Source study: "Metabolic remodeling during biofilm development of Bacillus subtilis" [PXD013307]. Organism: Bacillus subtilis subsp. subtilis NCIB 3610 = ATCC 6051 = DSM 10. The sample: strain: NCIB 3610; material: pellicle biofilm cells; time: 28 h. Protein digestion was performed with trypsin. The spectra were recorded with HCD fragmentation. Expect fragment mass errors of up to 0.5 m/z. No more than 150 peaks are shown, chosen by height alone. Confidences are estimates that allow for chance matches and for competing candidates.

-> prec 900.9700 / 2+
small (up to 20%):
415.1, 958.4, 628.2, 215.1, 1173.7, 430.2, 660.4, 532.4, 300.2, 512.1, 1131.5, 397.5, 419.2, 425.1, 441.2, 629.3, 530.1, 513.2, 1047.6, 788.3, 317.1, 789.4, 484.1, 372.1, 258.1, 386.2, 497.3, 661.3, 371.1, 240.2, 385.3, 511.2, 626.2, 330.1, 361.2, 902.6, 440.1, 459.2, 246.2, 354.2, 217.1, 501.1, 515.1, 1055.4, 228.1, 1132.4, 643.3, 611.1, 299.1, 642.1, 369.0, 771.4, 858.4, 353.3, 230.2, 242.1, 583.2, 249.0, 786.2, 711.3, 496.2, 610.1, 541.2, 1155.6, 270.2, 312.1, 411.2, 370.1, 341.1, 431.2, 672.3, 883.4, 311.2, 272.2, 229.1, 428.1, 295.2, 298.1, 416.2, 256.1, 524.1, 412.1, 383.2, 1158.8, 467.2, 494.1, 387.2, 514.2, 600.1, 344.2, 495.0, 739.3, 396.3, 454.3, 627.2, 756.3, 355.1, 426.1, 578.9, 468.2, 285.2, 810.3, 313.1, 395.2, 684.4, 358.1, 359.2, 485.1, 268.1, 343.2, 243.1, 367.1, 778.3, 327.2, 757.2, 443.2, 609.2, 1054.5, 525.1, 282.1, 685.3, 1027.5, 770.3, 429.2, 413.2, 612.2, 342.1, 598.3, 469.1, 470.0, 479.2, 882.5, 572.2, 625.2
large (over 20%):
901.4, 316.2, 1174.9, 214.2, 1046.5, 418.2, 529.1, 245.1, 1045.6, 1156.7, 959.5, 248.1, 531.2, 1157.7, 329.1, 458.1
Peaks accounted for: 214.2 is b2, 248.1 is y2, 312.1 is b3-NH3, 329.1 is b3, 343.2 is y3-H2O, 344.2 is y3-NH3, 361.2 is y3, 418.2 is y4, 419.2 is y4 13C, 440.1 is b4-H2O, 458.1 is b4, 459.2 is b4 13C, 501.1 is a5, 511.2 is b5-H2O, 512.1 is b5-NH3, 529.1 is b5, 530.1 is b5 13C, 531.2 is y5, 610.1 is b6-H2O, 611.1 is b6-NH3, 628.2 is b6, 629.3 is b6 13C, 643.3 is y6-NH3, 660.4 is y6, 661.3 is y6 13C, 739.3 is b7-NH3, 756.3 is b7, 770.3 is y7-H2O, 771.4 is y7-NH3, 788.3 is y7, 958.4 is y9, 1027.5 is y10-H2O, 1045.6 is y10, 1155.6 is y11-H2O, 1173.7 is y11
Matches: {"NVDEAVQSGLQELGLTK": "very strong"}
Calculated mass: 1799.9265 Da
Precursor mass error: -0.6 ppm
Bonds covered: 13 of 16
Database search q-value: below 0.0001
Protein's organism: Bacillus subtilis
Precursor neutral mass: 1799.925 Da